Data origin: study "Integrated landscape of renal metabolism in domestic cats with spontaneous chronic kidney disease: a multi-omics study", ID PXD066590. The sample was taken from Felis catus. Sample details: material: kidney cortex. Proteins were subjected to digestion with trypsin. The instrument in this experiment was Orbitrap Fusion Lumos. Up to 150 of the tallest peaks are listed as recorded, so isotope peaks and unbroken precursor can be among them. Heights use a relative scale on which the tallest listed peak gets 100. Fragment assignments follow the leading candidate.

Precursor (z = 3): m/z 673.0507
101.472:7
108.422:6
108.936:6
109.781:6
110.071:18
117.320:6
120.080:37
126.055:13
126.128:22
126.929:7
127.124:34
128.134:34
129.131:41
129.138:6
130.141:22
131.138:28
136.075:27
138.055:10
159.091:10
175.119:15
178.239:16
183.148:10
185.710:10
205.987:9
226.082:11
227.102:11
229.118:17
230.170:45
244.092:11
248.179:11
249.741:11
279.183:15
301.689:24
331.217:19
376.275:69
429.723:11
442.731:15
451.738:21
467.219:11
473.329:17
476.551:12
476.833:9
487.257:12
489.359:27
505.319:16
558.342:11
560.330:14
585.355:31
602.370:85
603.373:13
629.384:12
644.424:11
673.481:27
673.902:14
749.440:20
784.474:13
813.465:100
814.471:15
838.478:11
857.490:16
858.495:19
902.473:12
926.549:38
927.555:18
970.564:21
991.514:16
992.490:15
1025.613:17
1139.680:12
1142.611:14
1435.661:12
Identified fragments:
y1: 376.275
y2: 505.319
y3: 602.370
y3^2: 301.689
y4: 749.440
b3: 585.355
b5: 813.465
b6: 926.549
b7: 1025.613
NE-H2O internal: 226.082
PE internal: 227.102
LD internal: 229.118
NE internal: 244.092
imm(F): 120.080
intact tag: 230.170
reporter ion: 126.128
reporter ion: 127.124
reporter ion: 128.134
reporter ion: 129.131
reporter ion: 129.138
reporter ion: 130.141
reporter ion: 131.138
y3 M+1: 603.373
b5 M+1: 814.471
b6 M+1: 927.555
Plausible peptides: {"[TMT6plex]-QNILDLVNEFPEK[TMT6plex]": "99%"}
Mods: a TMT 6/10/11-plex tag on the N-terminus and a TMT 6/10/11-plex tag on K13 | Calculated monoisotopic mass: 2016.1297 Da | Matched intensity: 55% | Source protein: Oxidoreductase NAD-binding domain-containing protein 1 (OXNAD1, A0ABI8A210) | Residues: 260-272 | Protein's organism: Felis catus